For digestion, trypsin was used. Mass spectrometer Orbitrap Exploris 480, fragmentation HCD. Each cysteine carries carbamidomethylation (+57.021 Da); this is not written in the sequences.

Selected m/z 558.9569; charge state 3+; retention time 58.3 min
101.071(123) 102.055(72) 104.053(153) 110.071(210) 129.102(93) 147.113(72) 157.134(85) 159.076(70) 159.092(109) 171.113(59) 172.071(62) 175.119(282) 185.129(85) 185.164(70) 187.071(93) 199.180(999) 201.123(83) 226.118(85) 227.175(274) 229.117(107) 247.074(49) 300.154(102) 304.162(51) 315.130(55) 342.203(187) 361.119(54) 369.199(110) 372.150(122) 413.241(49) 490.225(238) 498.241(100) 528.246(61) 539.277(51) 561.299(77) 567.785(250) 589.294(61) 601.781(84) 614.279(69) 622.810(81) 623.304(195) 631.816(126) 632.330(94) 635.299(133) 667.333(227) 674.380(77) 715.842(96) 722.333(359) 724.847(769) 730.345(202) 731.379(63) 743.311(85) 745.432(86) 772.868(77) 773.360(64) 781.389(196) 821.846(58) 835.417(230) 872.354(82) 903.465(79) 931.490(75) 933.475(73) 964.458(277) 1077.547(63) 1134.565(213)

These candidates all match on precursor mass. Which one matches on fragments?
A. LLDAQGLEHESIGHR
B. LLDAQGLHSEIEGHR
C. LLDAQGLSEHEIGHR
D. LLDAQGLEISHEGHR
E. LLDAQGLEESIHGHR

D, sequence LLDAQGLEISHEGHR.

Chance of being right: 99%
Assignments: 101.071 Imm-Q | 102.055 Imm-E | 110.071 Imm-H | 159.076 DA-CO internal | 171.113 GL internal | 175.119 y1 | 187.071 DA internal | 199.180 a2 | 201.123 IS internal | 227.175 b2 | 229.117 LD internal | 300.154 LDA internal | 315.130 DAQ internal | 342.203 b3 | 369.199 y3 | 372.150 DAQG internal | 413.241 b4 | 498.241 y4 | 539.277 y9(2+) | 567.785 y10(2+) | 622.810 y11-H2O(2+) | 623.304 y11-NH3(2+) | 631.816 y11(2+) | 635.299 y5 | 667.333 y12(2+) | 715.842 y13-H2O(2+) | 722.333 y6 | 724.847 y13(2+) | 772.868 y14-NH3(2+) | 781.389 y14(2+) | 835.417 y7 | 964.458 y8 | 1077.547 y9 | 1134.565 y10